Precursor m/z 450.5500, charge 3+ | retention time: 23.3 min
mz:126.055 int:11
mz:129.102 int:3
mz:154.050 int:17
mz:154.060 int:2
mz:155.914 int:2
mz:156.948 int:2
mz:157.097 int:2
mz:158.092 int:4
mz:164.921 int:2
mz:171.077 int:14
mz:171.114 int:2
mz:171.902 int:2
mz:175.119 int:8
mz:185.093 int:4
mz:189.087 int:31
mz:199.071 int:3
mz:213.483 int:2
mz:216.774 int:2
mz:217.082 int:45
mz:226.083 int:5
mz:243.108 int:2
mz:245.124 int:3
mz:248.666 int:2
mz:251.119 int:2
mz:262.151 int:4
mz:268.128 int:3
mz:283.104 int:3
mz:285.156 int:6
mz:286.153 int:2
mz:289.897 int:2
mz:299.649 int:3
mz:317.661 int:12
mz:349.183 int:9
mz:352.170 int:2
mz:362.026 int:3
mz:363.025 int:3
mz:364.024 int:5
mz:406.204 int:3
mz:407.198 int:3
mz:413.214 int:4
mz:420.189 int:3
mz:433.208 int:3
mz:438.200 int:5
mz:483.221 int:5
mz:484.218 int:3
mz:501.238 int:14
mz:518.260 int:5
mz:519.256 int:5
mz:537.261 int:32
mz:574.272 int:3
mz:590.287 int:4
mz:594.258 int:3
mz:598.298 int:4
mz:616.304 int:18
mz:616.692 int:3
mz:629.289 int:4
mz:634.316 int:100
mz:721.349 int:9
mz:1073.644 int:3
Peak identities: 157.097 -> int(SP-CO), 158.092 -> y1-NH3, 171.114 -> int(LG), 175.119 -> y1, 185.093 -> int(SP), 189.087 -> a2, 199.071 -> b2-H2O, 217.082 -> b2, 243.108 -> int(NQ), 245.124 -> y2-NH3, 262.151 -> y2, 285.156 -> int(LGN), 317.661 -> y6++, 349.183 -> y3, 352.170 -> y7-H2O++, 413.214 -> int(LGNQ), 433.208 -> y4-NH3, 483.221 -> b5-H2O, 519.256 -> y5-H2O, 537.261 -> y5, 616.304 -> y6-H2O, 629.289 -> b6, 634.316 -> y6, 721.349 -> y7
Rank 1: SELGNQSPSTSSR, probability 0.90
Modified residues: none
Precursor error: +4.6 ppm
Intensity explained: 69%
Protein's organism: Homo sapiens
Stretches of unproven order: S1-E2, L3-Q6, S9-T10

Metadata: Organism(s): Homo sapiens. Protein cleavage by trypsin. The fragments were produced by HCD.